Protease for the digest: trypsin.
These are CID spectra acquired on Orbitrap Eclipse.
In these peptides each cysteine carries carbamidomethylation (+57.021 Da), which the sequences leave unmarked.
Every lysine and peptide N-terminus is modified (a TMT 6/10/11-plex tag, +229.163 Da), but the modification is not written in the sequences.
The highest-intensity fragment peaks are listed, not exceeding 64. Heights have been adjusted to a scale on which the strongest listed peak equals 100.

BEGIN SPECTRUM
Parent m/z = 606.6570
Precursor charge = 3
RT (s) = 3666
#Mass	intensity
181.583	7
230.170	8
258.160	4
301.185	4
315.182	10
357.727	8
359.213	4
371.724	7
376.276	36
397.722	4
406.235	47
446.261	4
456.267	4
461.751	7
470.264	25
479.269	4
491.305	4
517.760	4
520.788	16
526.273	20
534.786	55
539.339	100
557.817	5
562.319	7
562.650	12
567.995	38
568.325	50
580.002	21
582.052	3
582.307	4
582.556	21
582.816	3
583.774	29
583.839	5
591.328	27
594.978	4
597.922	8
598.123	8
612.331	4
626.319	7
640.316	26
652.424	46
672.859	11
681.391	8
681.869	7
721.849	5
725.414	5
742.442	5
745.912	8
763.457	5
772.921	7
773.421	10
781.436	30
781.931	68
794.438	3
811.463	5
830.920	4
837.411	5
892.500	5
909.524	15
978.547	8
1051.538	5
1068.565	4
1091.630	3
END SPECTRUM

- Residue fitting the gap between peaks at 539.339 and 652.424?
  Gap of 113.085 observed, consistent with residue mass 113.084 for leucine or isoleucine (L/I).

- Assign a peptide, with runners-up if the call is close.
  1. ERNLS[Phospho]QEIYK (99%)

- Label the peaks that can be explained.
  230.170 -> tag ion, 258.160 -> b2(2+), 315.182 -> b3(2+), 359.213 -> b1, 371.724 -> b4(2+), 376.276 -> y1, 406.235 -> b5-H3PO4(2+), 446.261 -> y5-H2O(2+), 470.264 -> b6-H3PO4(2+), 534.786 -> b7-H3PO4(2+), 539.339 -> y2, 583.774 -> b7(2+), 591.328 -> b8-H3PO4(2+), 612.331 -> b3-NH3, 640.316 -> b8(2+), 652.424 -> y3, 672.859 -> b9-H3PO4(2+), 681.391 -> y9-H3PO4(2+), 721.849 -> b9(2+), 725.414 -> b4-NH3, 742.442 -> b4, 763.457 -> y4-H2O, 811.463 -> b5-H3PO4, 892.500 -> y5-NH3, 909.524 -> y5, 978.547 -> y6-H3PO4, 1068.565 -> b7-H3PO4, 1091.630 -> y7-H3PO4

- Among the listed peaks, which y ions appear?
  y1, y2, y3 and y5.